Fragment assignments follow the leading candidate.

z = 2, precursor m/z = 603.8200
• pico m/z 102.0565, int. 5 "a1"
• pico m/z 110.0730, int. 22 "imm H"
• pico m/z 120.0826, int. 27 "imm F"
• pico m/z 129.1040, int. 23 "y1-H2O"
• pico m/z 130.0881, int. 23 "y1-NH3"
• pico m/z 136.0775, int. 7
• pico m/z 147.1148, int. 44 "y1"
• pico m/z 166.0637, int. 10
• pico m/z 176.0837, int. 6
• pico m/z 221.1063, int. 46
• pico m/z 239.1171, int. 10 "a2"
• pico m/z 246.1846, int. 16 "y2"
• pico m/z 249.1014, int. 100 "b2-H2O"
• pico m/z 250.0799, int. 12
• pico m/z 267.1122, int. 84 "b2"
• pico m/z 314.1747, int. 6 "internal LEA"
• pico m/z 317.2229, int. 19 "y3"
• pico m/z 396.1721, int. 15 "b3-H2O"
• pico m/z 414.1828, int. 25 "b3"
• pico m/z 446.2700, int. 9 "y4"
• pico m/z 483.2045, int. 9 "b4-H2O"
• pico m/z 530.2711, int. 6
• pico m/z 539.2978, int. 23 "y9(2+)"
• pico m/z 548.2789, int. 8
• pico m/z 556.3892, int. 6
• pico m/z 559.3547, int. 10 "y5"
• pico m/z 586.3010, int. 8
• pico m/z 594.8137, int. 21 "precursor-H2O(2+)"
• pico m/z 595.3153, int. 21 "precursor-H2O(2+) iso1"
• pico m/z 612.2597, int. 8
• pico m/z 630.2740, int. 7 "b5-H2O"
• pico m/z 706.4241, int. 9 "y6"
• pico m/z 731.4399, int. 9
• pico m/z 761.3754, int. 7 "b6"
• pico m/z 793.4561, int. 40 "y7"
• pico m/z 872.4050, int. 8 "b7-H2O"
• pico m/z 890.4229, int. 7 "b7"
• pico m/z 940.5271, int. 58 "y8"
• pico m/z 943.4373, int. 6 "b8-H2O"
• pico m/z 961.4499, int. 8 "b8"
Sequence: EHFSFLEAVK, 99%
Calculated mass: 1205.6081 Da
Intensity explained: 84%
Backbone bonds with an ion: 9 of 9
Protein match: isochorismate synthase (RAK27_10685, A0AAW9JWX6)
Taxon: Carnobacterium maltaromaticum
Measured neutral mass: 1205.625 Da
Order not shown by the fragments: none

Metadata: Sample conditions: material: bacterial cells; medium: meat simulation medium; time: exponential growth phase. The protein sample was treated with trypsin for digestion. The spectra come from Q Exactive HF-X, and fragmentation was by HCD.